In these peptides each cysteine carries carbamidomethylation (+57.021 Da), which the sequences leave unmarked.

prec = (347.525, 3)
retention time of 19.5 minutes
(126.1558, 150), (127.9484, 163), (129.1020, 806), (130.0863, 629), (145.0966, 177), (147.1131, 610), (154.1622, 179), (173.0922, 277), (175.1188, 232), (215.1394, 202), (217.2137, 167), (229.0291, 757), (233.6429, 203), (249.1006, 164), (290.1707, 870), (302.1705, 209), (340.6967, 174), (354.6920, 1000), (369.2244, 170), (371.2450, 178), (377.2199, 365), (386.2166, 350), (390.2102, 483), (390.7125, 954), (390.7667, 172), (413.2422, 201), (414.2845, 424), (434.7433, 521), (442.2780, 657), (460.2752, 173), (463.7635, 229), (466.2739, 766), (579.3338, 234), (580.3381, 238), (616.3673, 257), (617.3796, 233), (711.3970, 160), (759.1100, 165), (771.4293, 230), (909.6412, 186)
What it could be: {"ATPPAHPPPR": "secure, 99%"}
Mods: none | Chemical formula: C47H73N15O12 | Matched intensity: 22% | Backbone bonds with an ion: 6 of 9 | From protein: Alpha-tubulin N-acetyltransferase 1 (ATAT1, Q5SQI0) | Position in protein: 260-269 | Organism: Homo sapiens | Residues whose order the peaks leave open: A1-T2, P4-A5
Fragment matches: y4 (466.27), y8(2+) (434.74), y7(2+) (386.22), b2 (173.09), y1 (175.12), y7 (771.43), y5(2+) (302.17), y4(2+) (233.64), a2 (145.10), y3 (369.22)

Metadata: Species: Homo sapiens. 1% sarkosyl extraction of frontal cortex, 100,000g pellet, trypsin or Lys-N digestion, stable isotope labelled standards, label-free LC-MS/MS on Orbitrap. Cleavage enzyme: trypsin. The spectra come from Orbitrap Eclipse, and fragmentation was by HCD.